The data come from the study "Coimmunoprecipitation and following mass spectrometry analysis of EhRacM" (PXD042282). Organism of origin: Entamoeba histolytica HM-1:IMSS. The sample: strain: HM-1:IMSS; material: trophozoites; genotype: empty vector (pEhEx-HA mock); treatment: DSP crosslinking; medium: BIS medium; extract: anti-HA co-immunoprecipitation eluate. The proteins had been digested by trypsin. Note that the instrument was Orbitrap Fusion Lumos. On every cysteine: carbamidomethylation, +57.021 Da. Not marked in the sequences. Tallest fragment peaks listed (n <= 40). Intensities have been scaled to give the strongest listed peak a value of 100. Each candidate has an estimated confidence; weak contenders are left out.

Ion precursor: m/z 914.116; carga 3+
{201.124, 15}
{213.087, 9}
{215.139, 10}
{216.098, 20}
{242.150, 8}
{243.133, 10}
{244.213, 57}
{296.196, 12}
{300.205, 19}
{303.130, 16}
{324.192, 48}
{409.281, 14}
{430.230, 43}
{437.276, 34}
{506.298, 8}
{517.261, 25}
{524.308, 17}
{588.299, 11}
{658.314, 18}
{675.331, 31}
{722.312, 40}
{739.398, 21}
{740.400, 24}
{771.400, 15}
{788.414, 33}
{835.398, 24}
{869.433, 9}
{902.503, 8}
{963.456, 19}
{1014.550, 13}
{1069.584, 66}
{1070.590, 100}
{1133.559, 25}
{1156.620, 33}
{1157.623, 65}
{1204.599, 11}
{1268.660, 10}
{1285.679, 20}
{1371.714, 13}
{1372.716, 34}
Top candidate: LEGTTATIQVYEETAGLQLGDM[+15.9949]VER
Certainty: 90%
Could also be: -
Modifications: oxidation on M22 | Theoretical neutral mass: 2739.3273 Da | Intensity explained: 18% | Cleavages seen: 7 of 24 | Measured neutral mass: 2739.326 Da | Residues whose order the peaks leave open: L1-E2, G3-V10, Y11-T14, G16-L17, G20-R25
Assigned peaks:
| m/z | ion |
|---|---|
| 215.14 | a2 |
| 243.13 | b2 |
| 658.31 | y6-CH4SO |
| 722.31 | y6 |
| 771.40 | y7-CH4SO |
| 835.40 | y7 |
| 963.46 | y8 |
| 1014.55 | b10 |
| 1133.56 | y10 |
| 1204.60 | y11 |